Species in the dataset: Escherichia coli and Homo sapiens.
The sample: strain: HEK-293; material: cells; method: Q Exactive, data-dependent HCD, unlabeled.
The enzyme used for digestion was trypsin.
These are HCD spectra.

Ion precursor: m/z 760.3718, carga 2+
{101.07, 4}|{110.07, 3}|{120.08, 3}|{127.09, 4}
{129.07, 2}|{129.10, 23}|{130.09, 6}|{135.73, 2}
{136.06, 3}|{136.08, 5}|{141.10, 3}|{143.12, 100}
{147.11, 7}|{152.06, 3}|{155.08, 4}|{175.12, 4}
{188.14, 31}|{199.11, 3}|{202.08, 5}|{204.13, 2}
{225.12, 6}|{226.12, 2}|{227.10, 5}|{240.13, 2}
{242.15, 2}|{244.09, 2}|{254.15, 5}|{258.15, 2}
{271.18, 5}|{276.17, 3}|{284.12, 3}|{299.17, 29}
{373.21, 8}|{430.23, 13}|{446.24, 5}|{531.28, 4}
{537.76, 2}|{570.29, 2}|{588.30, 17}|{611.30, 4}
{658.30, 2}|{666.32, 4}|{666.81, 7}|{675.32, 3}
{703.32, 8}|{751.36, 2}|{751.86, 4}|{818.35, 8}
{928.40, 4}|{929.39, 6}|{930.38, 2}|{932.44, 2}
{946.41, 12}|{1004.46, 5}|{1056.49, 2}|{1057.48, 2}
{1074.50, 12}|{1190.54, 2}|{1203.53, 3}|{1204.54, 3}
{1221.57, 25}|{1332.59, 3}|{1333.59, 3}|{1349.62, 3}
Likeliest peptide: [+57.0215]-IQFKQDDGTGPEK (confidence 85%); other (confidence 15%)
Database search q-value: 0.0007 | Protein match: Far upstream element-binding protein 2 (KHSRP, Q92945) | Taxon: Homo sapiens | Measured neutral mass: 1518.729 Da | Order taken from the database: P11-E12
Annotation: imm. Q at 101.07; imm. F at 120.08; GP-CO internal at 127.09; y1-H2O at 129.10; y1-NH3 at 130.09; a1 at 143.12; y1 at 147.11; GP internal at 155.08; PE-CO internal at 199.11; PE internal at 227.10; QD internal at 244.09; y2-H2O at 258.15; a2 at 271.18; FK internal at 276.17; GPE internal at 284.12; b2 at 299.17; y3 at 373.21; y4 at 430.23; b3 at 446.24; y5 at 531.28; y10++ at 537.76; y6-H2O at 570.29; y6 at 588.30; y11++ at 611.30; y12-H2O++ at 666.32; y12-NH3++ at 666.81; y12++ at 675.32; y7 at 703.32; precursor-H2O++ at 751.36; precursor-NH3++ at 751.86; y8 at 818.35; y9-H2O at 928.40; y9-NH3 at 929.39; b7 at 932.44; y9 at 946.41; y10-H2O at 1056.49; y10-NH3 at 1057.48; y10 at 1074.50; y11-NH3 at 1204.54; y11 at 1221.57; y12 at 1349.62